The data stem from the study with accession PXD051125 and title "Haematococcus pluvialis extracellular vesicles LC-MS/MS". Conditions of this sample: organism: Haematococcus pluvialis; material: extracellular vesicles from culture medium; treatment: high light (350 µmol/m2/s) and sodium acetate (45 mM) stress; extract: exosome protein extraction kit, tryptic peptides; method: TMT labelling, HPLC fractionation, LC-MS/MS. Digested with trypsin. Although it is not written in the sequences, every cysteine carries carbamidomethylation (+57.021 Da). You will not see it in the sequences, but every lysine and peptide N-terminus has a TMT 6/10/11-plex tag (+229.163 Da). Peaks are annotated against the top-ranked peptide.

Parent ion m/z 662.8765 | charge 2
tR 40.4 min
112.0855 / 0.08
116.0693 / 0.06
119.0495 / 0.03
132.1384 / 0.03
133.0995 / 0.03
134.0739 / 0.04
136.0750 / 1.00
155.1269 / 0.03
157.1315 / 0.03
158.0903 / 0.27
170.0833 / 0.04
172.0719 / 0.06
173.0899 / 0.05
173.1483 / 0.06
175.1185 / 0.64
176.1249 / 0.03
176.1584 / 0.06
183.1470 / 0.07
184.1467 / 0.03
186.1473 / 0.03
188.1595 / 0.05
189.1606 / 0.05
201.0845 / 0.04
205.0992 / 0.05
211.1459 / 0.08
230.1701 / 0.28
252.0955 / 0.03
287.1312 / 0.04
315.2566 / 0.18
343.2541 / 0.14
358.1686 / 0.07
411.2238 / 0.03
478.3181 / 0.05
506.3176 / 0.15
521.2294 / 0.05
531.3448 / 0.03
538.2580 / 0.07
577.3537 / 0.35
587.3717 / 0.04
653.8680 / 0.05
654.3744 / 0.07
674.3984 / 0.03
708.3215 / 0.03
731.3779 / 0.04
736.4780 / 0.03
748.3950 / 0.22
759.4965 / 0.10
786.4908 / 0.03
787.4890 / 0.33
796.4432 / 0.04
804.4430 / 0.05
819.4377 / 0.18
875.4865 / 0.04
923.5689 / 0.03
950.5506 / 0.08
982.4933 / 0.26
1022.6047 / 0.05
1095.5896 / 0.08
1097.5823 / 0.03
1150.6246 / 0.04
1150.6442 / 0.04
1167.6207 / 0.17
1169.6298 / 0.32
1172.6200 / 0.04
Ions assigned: 112.0855 R-NH3 immonium; 136.0750 Y immonium; 158.0903 y1-NH3; 173.0899 internal-AE-CO; 175.1185 y1; 201.0845 internal-AE; 230.1701 whole tag; 287.1312 y2-NH3; 315.2566 a1; 343.2541 b1; 358.1686 y3-NH3; 478.3181 a2; 506.3176 b2; 521.2294 y4-NH3; 538.2580 y4; 577.3537 b3; 653.8680 p-H2O 2+; 654.3744 p-H2O 2+ isotope; 674.3984 b4; 731.3779 y6-NH3; 748.3950 y6; 759.4965 a5; 787.4890 b5; 819.4377 y7; 950.5506 b6; 982.4933 y8; 1150.6442 b8
Hits:
- LYAPLYAER | 99%
Molecular formula: C60[13C]4H98N13[15N]O16
Theoretical neutral mass: 1323.7390 Da
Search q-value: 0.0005
From protein: Nucleosome assembly protein (HaLaN_23776, A0A699ZSX3)
Neutral mass: 1323.738 Da
Stretches of unproven order: A7-E8